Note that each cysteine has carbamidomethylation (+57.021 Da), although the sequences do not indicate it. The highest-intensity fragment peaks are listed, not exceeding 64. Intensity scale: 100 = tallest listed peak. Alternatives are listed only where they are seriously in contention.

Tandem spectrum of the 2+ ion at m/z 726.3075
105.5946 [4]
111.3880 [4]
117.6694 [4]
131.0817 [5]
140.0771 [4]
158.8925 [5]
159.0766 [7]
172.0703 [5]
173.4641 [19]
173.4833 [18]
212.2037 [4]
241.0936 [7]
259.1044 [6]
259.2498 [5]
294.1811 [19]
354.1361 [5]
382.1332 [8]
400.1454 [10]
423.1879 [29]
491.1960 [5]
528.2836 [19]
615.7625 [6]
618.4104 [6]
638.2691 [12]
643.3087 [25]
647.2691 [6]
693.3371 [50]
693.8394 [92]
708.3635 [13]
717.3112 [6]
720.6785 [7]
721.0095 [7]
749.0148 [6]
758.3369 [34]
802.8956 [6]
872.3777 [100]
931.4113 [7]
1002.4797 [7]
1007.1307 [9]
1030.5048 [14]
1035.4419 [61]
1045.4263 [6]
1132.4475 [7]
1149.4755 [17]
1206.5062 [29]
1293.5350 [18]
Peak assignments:
| m/z | ion |
|---|---|
| 131.0817 | a2 |
| 159.0766 | b2 |
| 172.0703 | int(GN) |
| 241.0936 | int(SGN-H2O) |
| 259.1044 | int(SGN) |
| 294.1811 | y2 |
| 400.1454 | b5-NH3 |
| 528.2836 | y4 |
| 638.2691 | y11-H2O++ |
| 643.3087 | y5 |
| 647.2691 | y11++ |
| 758.3369 | y6 |
| 872.3777 | y7 |
| 1035.4419 | y8 |
| 1149.4755 | y9 |
| 1206.5062 | y10 |
| 1293.5350 | y11 |
Interpretation: ASSGNYNDDSFFK
Certainty: firm, 99%
Mods: none | Molecular formula: C63H86N16O24 | Error: +0.2 ppm | Matched intensity: 51% | Cleavages seen: 9 of 12 | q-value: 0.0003 | Taxon: Schizosaccharomyces japonicus | Precursor neutral mass: 1450.600 Da

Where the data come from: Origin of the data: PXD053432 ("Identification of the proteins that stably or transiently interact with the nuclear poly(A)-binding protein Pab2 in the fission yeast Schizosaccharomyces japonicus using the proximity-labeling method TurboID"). The analysed material came from Schizosaccharomyces japonicus. Experimental condition: material: vegetative cells; genotype: Pab2-TurboID fusion; treatment: bait: Pab2-TurboID proximity labeling; extract: streptavidin enrichment of biotinylated proteins. The protein sample was treated with trypsin for digestion. Acquisition details: instrument Orbitrap Fusion, fragmentation HCD.